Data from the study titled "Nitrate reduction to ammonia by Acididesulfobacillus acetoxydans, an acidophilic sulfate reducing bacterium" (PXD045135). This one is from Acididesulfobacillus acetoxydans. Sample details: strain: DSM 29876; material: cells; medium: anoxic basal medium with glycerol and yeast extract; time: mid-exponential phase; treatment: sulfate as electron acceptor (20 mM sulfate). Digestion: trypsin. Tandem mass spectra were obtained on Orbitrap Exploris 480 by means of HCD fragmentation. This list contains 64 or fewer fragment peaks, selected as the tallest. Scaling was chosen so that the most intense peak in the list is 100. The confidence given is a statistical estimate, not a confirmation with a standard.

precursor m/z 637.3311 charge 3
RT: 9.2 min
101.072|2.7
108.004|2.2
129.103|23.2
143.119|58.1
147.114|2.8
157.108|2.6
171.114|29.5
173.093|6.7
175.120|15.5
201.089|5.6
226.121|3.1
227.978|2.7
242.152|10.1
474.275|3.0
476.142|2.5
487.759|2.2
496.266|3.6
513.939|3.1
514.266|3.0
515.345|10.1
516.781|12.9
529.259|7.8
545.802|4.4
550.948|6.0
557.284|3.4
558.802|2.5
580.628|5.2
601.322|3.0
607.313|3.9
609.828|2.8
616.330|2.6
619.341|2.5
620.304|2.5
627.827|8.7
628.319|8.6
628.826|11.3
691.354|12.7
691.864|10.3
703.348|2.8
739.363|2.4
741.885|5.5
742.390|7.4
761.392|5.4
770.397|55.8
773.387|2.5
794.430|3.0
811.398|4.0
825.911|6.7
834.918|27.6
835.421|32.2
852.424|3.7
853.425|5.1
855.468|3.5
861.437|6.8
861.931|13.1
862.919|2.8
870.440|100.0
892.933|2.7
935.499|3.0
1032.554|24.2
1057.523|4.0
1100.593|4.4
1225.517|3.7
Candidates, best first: {"AVAEGTYQVHSHDIARR": 0.99}
Formula: C81H128N28O26
Monoisotopic mass: 1908.9555 Da
Protein's organism: Acididesulfobacillus acetoxydans
Measured neutral mass: 1908.971 Da
Assignments: y1 at 175.120 | y4 at 515.345 | y8++ at 496.266 | y9++ at 545.802 | y10++ at 609.828 | y11++ at 691.354 | y12++ at 741.885 | y13++ at 770.397 | y14++ at 834.918 | y15++ at 870.440 | y15+++ at 580.628 | b2 at 171.114 | b3 at 242.152 | b6 at 529.259 | y1-H2O at 157.108 | y10-NH3++ at 601.322 | y13-H2O++ at 761.392 | y14-H2O++ at 825.911 | y15-H2O++ at 861.437 | y15-NH3++ at 861.931 | a2 at 143.119 | int AE-CO at 173.093 | int AE at 201.089 | immonium Q at 101.072 | y12++ isotope at 742.390 | y14++ isotope at 835.421